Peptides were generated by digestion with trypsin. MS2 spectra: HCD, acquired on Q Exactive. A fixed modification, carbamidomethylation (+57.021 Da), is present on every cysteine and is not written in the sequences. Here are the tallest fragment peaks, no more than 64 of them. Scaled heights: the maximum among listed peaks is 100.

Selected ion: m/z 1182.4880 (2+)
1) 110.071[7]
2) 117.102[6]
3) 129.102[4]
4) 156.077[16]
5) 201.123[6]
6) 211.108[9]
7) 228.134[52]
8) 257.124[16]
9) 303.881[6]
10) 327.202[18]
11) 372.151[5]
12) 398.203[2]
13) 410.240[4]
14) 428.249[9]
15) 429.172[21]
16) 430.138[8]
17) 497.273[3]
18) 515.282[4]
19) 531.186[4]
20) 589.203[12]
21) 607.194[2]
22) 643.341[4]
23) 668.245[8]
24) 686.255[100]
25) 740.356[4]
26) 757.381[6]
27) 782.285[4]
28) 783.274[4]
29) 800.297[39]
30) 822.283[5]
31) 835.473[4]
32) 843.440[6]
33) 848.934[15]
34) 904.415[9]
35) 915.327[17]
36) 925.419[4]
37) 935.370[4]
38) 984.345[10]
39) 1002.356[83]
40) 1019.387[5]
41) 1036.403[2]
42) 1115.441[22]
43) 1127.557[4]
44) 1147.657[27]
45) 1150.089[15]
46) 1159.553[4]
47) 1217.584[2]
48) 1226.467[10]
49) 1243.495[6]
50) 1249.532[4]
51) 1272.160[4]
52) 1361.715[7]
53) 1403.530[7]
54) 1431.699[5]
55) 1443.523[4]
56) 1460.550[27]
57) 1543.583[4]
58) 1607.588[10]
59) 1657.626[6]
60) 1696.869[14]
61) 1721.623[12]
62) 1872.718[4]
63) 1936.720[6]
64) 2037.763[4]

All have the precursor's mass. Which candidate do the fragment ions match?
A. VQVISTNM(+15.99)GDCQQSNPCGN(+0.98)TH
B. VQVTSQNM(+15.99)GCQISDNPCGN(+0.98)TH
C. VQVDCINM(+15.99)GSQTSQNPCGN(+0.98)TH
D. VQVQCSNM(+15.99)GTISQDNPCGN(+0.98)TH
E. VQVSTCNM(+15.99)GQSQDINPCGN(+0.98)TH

Answer: B
Count of matched b and y ions: 11 for A, 26 for B, 11 for C, 13 for D and 13 for E.

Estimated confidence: 0.99
Fragment annotation:
| m/z | ion |
|---|---|
| 686.26 | y(6) |
| 1002.36 | y(9) |
| 228.13 | b(2) |
| 800.30 | y(7) |
| 1460.55 | y(13) |
| 1115.44 | y(10) |
| 429.17 | y(4) |
| 327.20 | b(3) |
| 915.33 | y(8) |
| 257.12 | y(2) |
| 156.08 | y(1) |
| 1721.62 | y(15) |
| 589.20 | y(5) |
| 1607.59 | y(14) |
| 984.35 | y(9)-H2O |
| 1226.47 | y(11)-NH3 |
| 211.11 | b(2)-NH3 |
| 428.25 | b(4) |
| 904.42 | b(8) |
| 430.14 | int. PCGN(+0.98) |
| 668.25 | y(6)-H2O |
| 110.07 | imm(H) |
| 1403.53 | y(12) |
| 201.12 | int. VT |
| 1243.50 | y(11) |
| 1936.72 | y(17) |
| 1657.63 | y(15)-CH4SO |
| 757.38 | b(7) |
| 372.15 | y(3) |
| 1019.39 | y(18)++ |
| 2037.76 | y(18) |
| 1543.58 | y(14)-CH4SO |
| 783.27 | y(7)-NH3 |
| 531.19 | int. PCGN(+0.98)T |
| 1249.53 | b(11) |
| 782.29 | y(7)-H2O |
| 740.36 | b(7)-NH3 |
| 410.24 | b(4)-H2O |
| 515.28 | b(5) |
| 1872.72 | y(17)-CH4SO |
| 1443.52 | y(13)-NH3 |
| 643.34 | b(6) |
| 497.27 | b(5)-H2O |